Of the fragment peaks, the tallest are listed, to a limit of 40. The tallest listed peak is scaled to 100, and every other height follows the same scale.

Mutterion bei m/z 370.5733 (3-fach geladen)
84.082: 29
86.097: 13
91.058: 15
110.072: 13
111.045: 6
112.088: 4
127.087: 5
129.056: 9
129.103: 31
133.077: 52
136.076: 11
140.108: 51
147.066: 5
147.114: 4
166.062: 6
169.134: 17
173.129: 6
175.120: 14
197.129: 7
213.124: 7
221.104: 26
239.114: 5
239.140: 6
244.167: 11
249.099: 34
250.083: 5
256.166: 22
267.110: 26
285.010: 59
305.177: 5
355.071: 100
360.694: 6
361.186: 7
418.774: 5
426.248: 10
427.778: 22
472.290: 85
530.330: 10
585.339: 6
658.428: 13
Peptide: AK(+56.03)PVKASKPK (low, 40%) / none of these (low, 60%)
Identified fragments: Imm-K-NH3 at 84.082, y1-H2O at 129.103, y1 at 147.114, b2-NH3 at 239.140, y2 at 244.167, b2 at 256.166, y8-H2O^2+ at 418.774, y8^2+ at 427.778, y5 at 530.330, y6 at 658.428

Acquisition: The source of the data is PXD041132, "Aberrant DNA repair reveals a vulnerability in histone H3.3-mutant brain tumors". This one is from Homo sapiens. Experimental condition: strain: U2OS; material: cells (histone gel bands from total extract). Protease for the digest: trypsin. Instrument used: Q Exactive HF. Fragmentation used: HCD.